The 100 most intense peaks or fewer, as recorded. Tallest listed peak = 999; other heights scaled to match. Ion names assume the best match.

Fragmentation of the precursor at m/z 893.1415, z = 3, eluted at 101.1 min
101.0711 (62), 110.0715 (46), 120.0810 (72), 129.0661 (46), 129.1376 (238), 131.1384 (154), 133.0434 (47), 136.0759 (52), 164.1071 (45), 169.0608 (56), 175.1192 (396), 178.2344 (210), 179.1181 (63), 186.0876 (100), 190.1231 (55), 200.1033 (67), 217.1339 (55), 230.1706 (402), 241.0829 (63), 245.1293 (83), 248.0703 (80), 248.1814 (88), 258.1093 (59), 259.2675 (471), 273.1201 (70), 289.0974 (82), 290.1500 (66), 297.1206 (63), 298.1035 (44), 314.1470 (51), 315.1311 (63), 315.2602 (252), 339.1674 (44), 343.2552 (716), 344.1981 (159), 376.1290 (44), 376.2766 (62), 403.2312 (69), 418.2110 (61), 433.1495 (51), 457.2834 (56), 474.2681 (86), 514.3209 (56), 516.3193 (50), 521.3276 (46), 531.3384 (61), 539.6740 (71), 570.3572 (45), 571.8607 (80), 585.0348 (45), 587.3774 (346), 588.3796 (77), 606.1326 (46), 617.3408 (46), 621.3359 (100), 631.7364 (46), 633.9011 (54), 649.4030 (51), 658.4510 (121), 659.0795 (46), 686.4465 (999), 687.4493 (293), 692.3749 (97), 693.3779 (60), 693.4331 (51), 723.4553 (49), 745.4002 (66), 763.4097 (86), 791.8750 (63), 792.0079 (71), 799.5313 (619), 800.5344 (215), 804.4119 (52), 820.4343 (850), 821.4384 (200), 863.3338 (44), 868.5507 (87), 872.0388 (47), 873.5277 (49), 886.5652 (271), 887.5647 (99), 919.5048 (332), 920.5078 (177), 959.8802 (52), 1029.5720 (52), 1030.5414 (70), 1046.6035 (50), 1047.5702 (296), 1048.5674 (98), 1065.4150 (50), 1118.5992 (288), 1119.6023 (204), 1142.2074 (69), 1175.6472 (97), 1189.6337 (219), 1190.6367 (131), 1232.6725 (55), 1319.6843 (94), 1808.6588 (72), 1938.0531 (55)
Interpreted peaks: 686.45 b4, 820.43 y8, 343.26 b1, 799.53 b5, 230.17 tag ion, 175.12 y1, 587.38 b3, 919.50 y9, 1047.57 y10, 687.45 b4 iso1, 1118.60 y11, 886.57 b6, 315.26 a1, 129.14 reporter ion, 1189.63 y12, 800.53 b5 iso1, 1119.60 y11 iso1, 821.44 y8 iso1, 920.51 y9 iso1, 344.20 PFV internal, 131.14 reporter ion, 1190.64 y12 iso1, 658.45 a4, 186.09 QG internal, 621.34 y5, 887.56 b6 iso1, 1048.57 y10 iso1, 692.37 y6, 868.55 b6-H2O, 763.41 y7, 474.27 y4, 245.13 PF internal, 289.10 C(+57.02)Q internal, 248.07 SC(+57.02) internal, 588.38 b3 iso1, 120.08 imm F, 273.12 y2-NH3, 1030.54 y10-NH3, 403.23 y3, 200.10 AQ internal, 745.40 y7-H2O, 290.15 y2, 297.12 GQE-H2O internal, 315.13 GQE internal, 101.07 imm Q, 693.38 y6 iso1, 258.11 QE internal, 457.28 PFVI internal, 217.13 PF-CO internal, 314.15 QGQ internal, 433.15 SC(+57.02)QG internal, 1046.60 b7, 133.04 imm C(cam), 129.07 GA internal, 376.13 SC(+57.02)Q internal
Possible identities: {"(+229.16)-IPFVISC(+57.02)QGQEAAQVGAAFALDR": "90%"}
PTMs: a TMT 6/10/11-plex tag on the N-terminus and carbamidomethylation on C7
Elemental formula: C116[13C]4H190N31[15N]O35S
Monoisotopic mass: 2676.3897 Da
Matched intensity: 76%
Backbone bonds with an ion: 18 of 22
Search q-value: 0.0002
Source protein: 2-oxoisovalerate dehydrogenase subunit alpha (bfmBAA, P37940)
Order not shown by the fragments: P2-F3, Q8-E11

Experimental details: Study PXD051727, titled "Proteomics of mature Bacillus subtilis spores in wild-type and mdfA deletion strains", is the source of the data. The sample originates from Bacillus subtilis PY79. Conditions of this sample: strain: PY79; material: mature spores; extract: high pH reversed-phase peptide fraction; fraction: 7. The peptides come from proteins digested with trypsin. Data were collected on Orbitrap Fusion.